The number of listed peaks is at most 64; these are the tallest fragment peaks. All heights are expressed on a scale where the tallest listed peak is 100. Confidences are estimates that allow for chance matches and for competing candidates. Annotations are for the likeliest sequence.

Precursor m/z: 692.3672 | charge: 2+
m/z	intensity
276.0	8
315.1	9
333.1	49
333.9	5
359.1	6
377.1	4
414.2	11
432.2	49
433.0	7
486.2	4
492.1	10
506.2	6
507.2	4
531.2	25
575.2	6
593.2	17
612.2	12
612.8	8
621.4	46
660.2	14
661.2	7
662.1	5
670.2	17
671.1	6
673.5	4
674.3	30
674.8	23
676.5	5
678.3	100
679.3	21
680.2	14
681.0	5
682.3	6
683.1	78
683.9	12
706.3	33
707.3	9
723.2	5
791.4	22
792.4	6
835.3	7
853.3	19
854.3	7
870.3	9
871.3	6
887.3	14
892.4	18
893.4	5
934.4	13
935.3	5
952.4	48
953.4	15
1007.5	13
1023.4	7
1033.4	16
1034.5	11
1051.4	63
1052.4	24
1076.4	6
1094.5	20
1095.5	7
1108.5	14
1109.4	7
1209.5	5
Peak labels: -
Top hit: no peptide assigned
Precursor neutral mass: 1382.720 Da

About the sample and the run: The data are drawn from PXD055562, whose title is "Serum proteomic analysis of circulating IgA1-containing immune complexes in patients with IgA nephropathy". The sample is from Homo sapiens. The sample was digested using trypsin. The data come from LTQ Orbitrap Velos. Expect fragment mass errors of up to 0.5 m/z.